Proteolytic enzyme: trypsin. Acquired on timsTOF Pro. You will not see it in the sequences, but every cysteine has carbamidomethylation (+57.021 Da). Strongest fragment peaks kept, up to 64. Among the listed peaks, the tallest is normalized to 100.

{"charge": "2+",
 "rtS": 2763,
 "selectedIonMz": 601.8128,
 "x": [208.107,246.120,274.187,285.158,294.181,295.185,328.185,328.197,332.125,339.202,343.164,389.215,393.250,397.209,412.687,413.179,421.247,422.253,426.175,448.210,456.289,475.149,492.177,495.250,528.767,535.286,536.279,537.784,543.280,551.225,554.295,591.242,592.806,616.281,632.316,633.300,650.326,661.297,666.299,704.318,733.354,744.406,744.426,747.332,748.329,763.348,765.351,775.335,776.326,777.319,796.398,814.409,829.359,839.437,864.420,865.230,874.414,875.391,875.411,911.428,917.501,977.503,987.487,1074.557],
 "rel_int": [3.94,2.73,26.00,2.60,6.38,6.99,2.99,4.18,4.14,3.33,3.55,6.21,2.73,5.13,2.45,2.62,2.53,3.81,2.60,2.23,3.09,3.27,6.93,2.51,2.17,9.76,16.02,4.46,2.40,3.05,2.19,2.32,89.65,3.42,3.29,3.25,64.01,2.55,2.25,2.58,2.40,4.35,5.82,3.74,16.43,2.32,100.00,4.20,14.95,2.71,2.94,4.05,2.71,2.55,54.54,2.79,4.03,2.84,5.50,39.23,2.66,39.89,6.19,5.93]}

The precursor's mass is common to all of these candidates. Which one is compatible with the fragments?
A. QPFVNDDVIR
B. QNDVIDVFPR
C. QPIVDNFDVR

C. Matching the b and y ions to the spectrum gives 3 for A, 2 for B and 11 for C.

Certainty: very high
Ions assigned:
mz,ion
208.107,b(2)-H2O+
274.187,y(2)+
328.185,internal IVD
339.202,b(3)+
389.215,y(3)+
421.247,b(4)-NH3+
535.286,b(5)-H2O+
536.279,y(4)+
537.784,y(9)++
592.806,parent-H2O++
632.316,y(5)-H2O+
633.300,y(5)-NH3+
650.326,y(5)+
748.329,y(6)-NH3+
765.351,y(6)+
796.398,b(7)-H2O+
814.409,b(7)+
864.420,y(7)+
911.428,b(8)-H2O+
977.503,y(8)+
1074.557,y(9)+